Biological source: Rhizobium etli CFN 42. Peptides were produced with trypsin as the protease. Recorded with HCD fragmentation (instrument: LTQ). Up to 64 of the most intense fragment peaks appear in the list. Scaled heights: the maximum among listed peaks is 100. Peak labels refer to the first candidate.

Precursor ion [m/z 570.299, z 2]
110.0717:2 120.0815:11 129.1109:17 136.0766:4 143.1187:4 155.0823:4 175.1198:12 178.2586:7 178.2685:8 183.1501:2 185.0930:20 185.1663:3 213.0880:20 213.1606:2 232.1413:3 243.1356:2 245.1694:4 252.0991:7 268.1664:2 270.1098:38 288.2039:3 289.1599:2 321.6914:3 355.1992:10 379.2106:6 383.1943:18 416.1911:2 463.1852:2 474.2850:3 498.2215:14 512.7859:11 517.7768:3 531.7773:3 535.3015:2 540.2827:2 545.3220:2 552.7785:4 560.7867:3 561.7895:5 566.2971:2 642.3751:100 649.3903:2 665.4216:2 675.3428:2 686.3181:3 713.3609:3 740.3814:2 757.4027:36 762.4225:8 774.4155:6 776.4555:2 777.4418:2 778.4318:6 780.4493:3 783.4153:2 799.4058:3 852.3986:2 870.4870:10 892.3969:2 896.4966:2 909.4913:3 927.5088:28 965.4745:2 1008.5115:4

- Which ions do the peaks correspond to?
  175.1198 is y1 +R, 288.2039 is y2 +I, 474.2850 is y3 +W, 545.3220 is y4 +A, 642.3751 is y5 +P, 321.6914 is y5^2, 757.4027 is y6 +D, 870.4870 is y7 +L, 927.5088 is y8 +G, 512.7859 is y9^2 +P, 213.0880 is b2 +DP, 270.1098 is b3 +G, 383.1943 is b4 +L, 498.2215 is b5 +D, 852.3986 is b8 +PAW, 965.4745 is b9 +I, 740.3814 is y6-17, 909.4913 is y8-18, 252.0991 is b3-18, 185.0930 is a2, 355.1992 is a4, 561.7895 is precursor-17^2, 155.0823 is PG internal, 268.1664 is PGL internal

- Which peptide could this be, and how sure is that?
  DPGLDPAWIR (99%)

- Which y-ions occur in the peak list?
  y1, y2, y3, y4, y5, y6, y7, y8 and y9.

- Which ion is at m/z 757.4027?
  Assignment for m/z 757.4027: y6, i.e. the last 6 residues (DPAWIR), charge 1+.